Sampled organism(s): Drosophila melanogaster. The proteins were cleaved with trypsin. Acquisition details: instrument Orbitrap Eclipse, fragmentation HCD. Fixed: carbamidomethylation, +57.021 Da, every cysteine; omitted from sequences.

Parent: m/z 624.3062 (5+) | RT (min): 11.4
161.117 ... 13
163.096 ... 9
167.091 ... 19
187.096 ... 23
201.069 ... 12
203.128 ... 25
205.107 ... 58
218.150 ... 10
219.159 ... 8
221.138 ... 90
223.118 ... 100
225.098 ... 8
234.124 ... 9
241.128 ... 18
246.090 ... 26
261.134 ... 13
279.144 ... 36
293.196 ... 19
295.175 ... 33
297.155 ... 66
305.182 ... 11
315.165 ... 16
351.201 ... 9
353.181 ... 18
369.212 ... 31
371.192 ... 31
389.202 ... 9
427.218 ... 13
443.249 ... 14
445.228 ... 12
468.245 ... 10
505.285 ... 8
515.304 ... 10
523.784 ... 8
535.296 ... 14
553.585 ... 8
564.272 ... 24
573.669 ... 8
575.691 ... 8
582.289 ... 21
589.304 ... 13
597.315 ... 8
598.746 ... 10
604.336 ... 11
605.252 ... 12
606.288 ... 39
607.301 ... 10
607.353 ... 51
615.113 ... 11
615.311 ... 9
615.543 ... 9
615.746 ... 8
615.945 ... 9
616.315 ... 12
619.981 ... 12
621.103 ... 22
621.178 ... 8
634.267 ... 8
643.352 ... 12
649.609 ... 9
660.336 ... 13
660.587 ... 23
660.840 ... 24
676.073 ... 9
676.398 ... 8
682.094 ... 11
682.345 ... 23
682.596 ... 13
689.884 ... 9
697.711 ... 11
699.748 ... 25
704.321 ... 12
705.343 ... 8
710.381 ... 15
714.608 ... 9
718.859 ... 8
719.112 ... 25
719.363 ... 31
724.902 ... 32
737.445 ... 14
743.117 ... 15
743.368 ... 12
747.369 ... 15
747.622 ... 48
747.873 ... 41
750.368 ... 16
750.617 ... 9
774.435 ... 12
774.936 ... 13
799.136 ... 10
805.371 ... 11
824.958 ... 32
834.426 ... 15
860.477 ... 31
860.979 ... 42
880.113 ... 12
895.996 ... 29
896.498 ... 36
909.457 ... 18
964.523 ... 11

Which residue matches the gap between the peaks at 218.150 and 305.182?
A residue mass of 87.032, that of serine (S), matches the observed gap of 87.032.

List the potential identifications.
MNFSHGSHEYHAATVANVRQAVKNYSAK
Confidence: near certain

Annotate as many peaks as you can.
218.150: y2+ | 246.090: b2+ | 305.182: y3+ | 468.245: y4+ | 564.272: y5-H2O+ | 582.289: y5+ | 643.352: y18+++ | 697.711: y19+++ | 710.381: y6+ | 724.902: y13++ | 774.435: y14++ | 774.936: y14++ 13C | 824.958: y15++ | 834.426: y23+++ | 860.477: y16++ | 860.979: y16++ 13C | 880.113: y24+++ | 895.996: y17++ | 896.498: y17++ 13C | 964.523: y18++

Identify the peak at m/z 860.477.
The ion y16++ accounts for m/z 860.477: the last 16 residues (ATVANVRQAVKNYSAK), charge 2+.

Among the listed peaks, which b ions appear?
b2.

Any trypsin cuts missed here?
2: after R19 and K23.

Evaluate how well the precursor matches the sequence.
Calculation gives m/z 624.3073, hence an error of -1.7 ppm.